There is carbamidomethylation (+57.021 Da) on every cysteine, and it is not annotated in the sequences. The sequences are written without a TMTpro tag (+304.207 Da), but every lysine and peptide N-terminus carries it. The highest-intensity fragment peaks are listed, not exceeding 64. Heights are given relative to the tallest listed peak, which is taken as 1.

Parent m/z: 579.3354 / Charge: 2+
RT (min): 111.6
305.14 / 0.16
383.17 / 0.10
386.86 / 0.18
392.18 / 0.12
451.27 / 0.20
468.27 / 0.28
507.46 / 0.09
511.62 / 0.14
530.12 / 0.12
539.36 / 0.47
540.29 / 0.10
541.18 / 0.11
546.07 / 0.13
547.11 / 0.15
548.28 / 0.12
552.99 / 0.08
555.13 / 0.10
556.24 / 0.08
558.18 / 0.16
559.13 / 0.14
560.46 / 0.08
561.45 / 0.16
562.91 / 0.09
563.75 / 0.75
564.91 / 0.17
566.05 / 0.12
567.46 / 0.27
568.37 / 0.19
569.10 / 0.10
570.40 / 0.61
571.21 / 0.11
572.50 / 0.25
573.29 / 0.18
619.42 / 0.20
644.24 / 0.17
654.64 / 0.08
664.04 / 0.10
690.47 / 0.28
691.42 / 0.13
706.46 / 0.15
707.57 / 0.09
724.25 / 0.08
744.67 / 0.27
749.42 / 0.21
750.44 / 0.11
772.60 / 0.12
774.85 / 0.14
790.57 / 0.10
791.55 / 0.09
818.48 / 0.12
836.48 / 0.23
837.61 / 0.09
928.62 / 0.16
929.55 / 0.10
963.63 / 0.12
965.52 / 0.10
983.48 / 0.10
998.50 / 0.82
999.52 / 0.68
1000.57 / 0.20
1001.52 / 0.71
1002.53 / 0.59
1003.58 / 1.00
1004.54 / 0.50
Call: YAPLSFR
Match probability: 95%
PTMs: only the fixed ones
Formula: C49[13C]7H85N11[15N]2O13
Precursor mass error: -0.2 ppm
Explained intensity: 24%
Protein's organism: Homo sapiens
Measured neutral mass: 1156.656 Da
Assignments: {"y5+": 619.42, "y6+": 690.47, "b1+": 468.27, "b2+": 539.36, "b4+": 749.42, "b5+": 836.48, "b6+": 983.48, "y2-NH3+": 305.14, "y3-NH3+": 392.18, "b5-H2O+": 818.48, "b6-H2O+": 965.52, "precursor-H2O++": 570.40, "b2+ M+1": 540.29, "y6+ M+1": 691.42, "b4+ M+1": 750.44, "b5+ M+1": 837.61}

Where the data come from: Taxon: Homo sapiens. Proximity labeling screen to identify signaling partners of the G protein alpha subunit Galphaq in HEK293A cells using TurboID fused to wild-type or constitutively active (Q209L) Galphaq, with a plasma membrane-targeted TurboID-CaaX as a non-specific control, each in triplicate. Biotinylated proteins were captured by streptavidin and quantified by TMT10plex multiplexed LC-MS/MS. Sample conditions: strain: HEK293A; material: cells; extract: streptavidin pulldown of biotinylated proteins; multiplexed conditions: Galphaq(Q209L)-TurboID, Galphaq(wild type)-TurboID, TurboID-CaaX control. The peptides come from proteins digested with trypsin. The peptide ions were fragmented by CID; the mass spectrometer was Orbitrap Fusion. Expect fragment mass errors of up to 0.5 m/z.